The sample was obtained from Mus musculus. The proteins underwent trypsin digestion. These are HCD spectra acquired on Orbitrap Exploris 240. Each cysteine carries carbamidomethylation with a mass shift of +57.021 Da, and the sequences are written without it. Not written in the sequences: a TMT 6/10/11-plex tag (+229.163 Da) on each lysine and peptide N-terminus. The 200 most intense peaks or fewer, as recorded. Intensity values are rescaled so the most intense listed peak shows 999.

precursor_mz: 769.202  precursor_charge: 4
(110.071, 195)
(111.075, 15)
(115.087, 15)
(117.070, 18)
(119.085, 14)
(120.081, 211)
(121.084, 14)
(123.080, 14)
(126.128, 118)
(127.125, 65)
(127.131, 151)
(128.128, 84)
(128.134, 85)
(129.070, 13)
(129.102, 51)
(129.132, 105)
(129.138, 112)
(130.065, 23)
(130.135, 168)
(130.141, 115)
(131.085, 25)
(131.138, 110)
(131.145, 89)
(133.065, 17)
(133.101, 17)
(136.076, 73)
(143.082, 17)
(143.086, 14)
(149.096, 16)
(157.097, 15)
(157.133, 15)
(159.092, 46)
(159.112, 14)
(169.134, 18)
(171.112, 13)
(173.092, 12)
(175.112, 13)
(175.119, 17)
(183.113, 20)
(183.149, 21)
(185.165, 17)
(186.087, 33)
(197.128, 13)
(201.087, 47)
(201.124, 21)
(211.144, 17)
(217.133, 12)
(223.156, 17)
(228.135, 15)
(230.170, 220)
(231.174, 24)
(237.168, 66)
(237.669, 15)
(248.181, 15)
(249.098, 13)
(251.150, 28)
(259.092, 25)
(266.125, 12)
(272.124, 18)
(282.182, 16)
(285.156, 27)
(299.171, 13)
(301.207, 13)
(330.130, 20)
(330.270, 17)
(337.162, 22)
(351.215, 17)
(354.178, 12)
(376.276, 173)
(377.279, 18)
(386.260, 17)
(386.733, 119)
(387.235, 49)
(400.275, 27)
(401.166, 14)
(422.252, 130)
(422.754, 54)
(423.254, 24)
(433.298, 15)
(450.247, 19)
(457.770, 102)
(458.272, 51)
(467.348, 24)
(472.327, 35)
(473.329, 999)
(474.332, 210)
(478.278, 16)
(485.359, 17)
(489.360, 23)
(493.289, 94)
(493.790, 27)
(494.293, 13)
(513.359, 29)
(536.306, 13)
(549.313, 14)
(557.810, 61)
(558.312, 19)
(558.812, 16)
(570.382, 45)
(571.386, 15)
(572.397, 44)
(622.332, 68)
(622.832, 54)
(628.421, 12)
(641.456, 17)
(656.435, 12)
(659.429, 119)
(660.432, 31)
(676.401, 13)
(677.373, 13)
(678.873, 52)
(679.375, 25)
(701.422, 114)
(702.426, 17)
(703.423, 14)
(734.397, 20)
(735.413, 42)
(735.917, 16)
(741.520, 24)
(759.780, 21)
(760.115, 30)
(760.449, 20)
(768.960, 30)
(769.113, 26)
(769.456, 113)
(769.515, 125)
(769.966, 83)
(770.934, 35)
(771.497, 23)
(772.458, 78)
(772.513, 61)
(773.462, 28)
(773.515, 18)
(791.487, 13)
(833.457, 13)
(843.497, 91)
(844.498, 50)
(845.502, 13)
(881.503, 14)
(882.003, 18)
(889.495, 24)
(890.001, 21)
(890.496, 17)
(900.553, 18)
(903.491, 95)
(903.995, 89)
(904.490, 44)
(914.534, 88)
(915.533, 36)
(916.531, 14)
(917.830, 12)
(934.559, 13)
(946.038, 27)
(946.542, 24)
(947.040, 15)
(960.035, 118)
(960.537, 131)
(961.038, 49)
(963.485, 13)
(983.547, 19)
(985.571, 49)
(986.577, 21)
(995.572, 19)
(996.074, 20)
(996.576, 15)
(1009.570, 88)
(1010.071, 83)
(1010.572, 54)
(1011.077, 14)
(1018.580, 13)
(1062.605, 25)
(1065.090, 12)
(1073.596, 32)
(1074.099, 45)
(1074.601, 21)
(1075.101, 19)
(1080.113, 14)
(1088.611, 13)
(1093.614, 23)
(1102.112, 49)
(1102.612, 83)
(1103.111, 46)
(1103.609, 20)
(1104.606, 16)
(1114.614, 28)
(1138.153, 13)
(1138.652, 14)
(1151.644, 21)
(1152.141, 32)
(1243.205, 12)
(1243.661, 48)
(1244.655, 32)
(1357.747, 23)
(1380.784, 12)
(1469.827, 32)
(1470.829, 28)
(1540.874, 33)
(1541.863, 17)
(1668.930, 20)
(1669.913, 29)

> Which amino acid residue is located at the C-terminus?
Lysine, i.e. K.

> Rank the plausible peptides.
AVLGMAAAAEELLAQHLVQGVISVPK (confident, 99%)

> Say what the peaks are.
imm(H) 110.071
imm(H) M+1 111.075
internal-AA-CO 115.087
reporter 126.128
reporter 127.125
reporter 127.131
reporter 128.128
reporter 128.134
internal-GV-CO 129.102
reporter 129.132
reporter 129.138
reporter 130.135
reporter 130.141
reporter 131.138
reporter 131.145
internal-AA 143.082
internal-GV 157.097
internal-VP-CO 169.134
internal-LG 171.112
internal-AE-CO 173.092
internal-IS-H2O 183.113
internal-QG 186.087
internal-VP 197.128
internal-AE 201.087
internal-IS 201.124
internal-HL-CO 223.156
internal-VQ 228.135
whole tag 230.170
whole tag M+1 231.174
y2 2+ 237.168
y2 2+ M+1 237.669
internal-HL 251.150
internal-EE 259.092
internal-QH 266.125
internal-AAE 272.124
internal-VQG 285.156
b1 301.207
internal-AEE 330.130
internal-AQH 337.162
y1 376.276
y1 M+1 377.279
b2 400.275
internal-AAEE 401.166
internal-LAQH 450.247
y2 473.329
y2 M+1 474.332
internal-QHLV 478.278
b3 513.359
b4 570.382
b4 M+1 571.386
y3 572.397
y4 659.429
y4 M+1 660.432
b5 701.422
b5 M+1 702.426
b6 772.458
y5 772.513
b6 M+1 773.462
y5 M+1 773.515
b7 843.497
b7 M+1 844.498
b7 M+2 845.502
b16 2+ 903.491
b16 2+ M+1 903.995
b16 2+ M+2 904.490
b8 914.534
b8 M+1 915.533
b8 M+2 916.531
b17 2+ 960.035
b17 2+ M+1 960.537
b17 2+ M+2 961.038
b9 985.571
b9 M+1 986.577
b18 2+ 1009.570
b18 2+ M+1 1010.071
b18 2+ M+2 1010.572
b18 2+ M+3 1011.077
b19-NH3 2+ 1065.090
b19 2+ 1073.596
b19 2+ M+1 1074.099
b19 2+ M+2 1074.601
b19 2+ M+3 1075.101
b20 2+ 1102.112
b20 2+ M+1 1102.612
b20 2+ M+2 1103.111
b20 2+ M+3 1103.609
b10 1114.614
b21 2+ 1151.644
b21 2+ M+1 1152.141
b11 1243.661
b11 M+1 1244.655
b13 1469.827
b13 M+1 1470.829
b14 1540.874
b15 1668.930

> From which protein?
Glycerate kinase (Glyctk, Q8QZY2), residues 89 to 114.

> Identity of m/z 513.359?
For m/z 513.359, the assignment is b3: the first 3 residues (AVL), charge 1+.

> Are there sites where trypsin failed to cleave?
No missed cleavages.